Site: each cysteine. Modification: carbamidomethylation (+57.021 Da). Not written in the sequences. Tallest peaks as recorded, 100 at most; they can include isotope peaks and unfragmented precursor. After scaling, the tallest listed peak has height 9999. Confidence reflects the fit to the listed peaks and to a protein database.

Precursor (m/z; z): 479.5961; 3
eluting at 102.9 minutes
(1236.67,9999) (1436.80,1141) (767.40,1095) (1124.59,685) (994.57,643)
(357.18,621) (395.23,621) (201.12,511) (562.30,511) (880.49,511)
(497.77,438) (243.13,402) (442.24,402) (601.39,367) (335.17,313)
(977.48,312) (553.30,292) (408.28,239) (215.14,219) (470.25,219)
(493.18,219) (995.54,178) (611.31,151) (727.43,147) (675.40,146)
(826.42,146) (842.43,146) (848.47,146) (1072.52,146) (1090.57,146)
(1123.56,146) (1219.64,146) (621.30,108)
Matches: {"SILENLKEDFTK": "99%"}
Formula: C64H105N15O22; Mass error: +7.4 ppm; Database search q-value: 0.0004; Neutral mass: 1435.766 Da
Identified fragments: 395.23 is y3 | 497.77 is y8++ | 553.30 is y9-H2O++ | 562.30 is y9++ | 621.30 is y5-H2O | 767.40 is y6 | 880.49 is y7 | 977.48 is y8-NH3 | 1123.56 is y9 | 1219.64 is y10-NH3 | 1236.67 is y10

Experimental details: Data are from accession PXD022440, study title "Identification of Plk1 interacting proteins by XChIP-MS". The analysed material came from Xenopus laevis. Conditions of this sample: material: chromatin immunoprecipitate from sperm nuclei replicated in egg extract; extract: formaldehyde cross-linked chromatin immunoprecipitation, in-gel tryptic digest. Cleavage enzyme: trypsin. The spectra were recorded on TripleTOF 4600.